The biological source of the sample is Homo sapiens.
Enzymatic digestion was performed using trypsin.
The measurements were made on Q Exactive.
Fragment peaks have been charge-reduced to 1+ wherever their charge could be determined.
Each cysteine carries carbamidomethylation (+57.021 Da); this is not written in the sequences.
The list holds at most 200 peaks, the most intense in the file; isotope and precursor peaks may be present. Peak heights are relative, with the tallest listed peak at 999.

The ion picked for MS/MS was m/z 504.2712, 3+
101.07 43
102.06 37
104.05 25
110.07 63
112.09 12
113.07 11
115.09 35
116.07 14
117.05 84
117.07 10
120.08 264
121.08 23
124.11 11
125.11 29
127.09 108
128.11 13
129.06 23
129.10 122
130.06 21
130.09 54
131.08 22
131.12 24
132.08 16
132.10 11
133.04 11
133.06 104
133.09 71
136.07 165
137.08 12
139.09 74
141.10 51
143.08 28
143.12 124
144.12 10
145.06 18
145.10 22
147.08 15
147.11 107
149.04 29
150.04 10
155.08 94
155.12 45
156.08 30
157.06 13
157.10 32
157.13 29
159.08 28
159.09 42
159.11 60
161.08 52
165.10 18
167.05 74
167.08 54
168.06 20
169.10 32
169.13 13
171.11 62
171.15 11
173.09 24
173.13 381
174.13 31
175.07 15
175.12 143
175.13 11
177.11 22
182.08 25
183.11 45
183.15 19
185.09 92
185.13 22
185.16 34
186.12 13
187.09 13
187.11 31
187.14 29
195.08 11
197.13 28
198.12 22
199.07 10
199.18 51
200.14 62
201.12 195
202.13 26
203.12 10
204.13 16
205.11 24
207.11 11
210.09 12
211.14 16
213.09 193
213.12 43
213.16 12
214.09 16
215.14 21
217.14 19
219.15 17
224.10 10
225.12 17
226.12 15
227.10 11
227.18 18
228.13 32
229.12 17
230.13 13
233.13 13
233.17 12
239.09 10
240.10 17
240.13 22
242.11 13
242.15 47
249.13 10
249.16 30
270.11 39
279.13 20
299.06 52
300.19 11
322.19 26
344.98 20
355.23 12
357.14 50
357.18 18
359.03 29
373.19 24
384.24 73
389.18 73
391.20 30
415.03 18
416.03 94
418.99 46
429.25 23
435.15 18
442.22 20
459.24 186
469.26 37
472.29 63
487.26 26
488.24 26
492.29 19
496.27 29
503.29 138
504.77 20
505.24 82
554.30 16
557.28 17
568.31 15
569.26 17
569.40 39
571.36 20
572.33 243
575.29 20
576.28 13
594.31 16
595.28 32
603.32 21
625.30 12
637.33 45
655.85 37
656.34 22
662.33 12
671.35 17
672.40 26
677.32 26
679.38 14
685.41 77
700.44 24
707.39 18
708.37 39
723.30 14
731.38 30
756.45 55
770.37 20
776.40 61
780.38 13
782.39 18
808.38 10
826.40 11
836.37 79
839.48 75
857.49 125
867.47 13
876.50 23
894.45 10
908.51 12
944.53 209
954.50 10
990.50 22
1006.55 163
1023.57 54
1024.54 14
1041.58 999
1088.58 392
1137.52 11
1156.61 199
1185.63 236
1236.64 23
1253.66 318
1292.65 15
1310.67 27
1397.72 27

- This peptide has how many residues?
  Residues: 14.

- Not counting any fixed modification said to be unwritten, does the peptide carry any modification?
  No, nothing to report.

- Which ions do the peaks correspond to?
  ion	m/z
immonium H	110.07
immonium R-NH3	112.09
int SG-CO	117.07
immonium F	120.08
immonium F 13C	121.08
int GP-CO	127.09
int SG	145.06
int TA-CO	145.10
int GP	155.08
int PS-CO	157.10
int AI-CO	157.13
int PS-H2O	167.08
int TA	173.09
a2	173.13
a2 13C	174.13
y1	175.12
b2-H2O	183.11
int PS	185.09
int AI	185.13
int IL-CO	199.18
b2	201.12
b2 13C	202.13
int PD	213.09
int PD 13C	214.09
int SGP-H2O	224.10
int IL	227.18
y3(2+)	230.13
b3-H2O	240.13
int SGP	242.11
int GPD	270.11
y2	322.19
int SGPD	357.14
int PSTA	357.18
y7(2+)	429.25
y3-NH3	442.22
y3	459.24
y4	572.33
y12(2+)	655.85
y5	685.41
y6	756.45
b9-H2O	808.38
b9	826.40
y7-H2O	839.48
y7	857.49
y8	944.53
y9-H2O	1023.57
y9-NH3	1024.54
y9	1041.58
y10	1156.61
y11-NH3	1236.64
y11	1253.66
y12	1310.67
y13	1397.72

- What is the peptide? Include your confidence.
  LSGPDPSTAILHFR
Certainty: 0.99

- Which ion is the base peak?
  At m/z 1041.58: y9, corresponding to the last 9 residues (PSTAILHFR), charge 1+.

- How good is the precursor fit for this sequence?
  With a calculated m/z of 504.2719, the error comes to -1.5 ppm.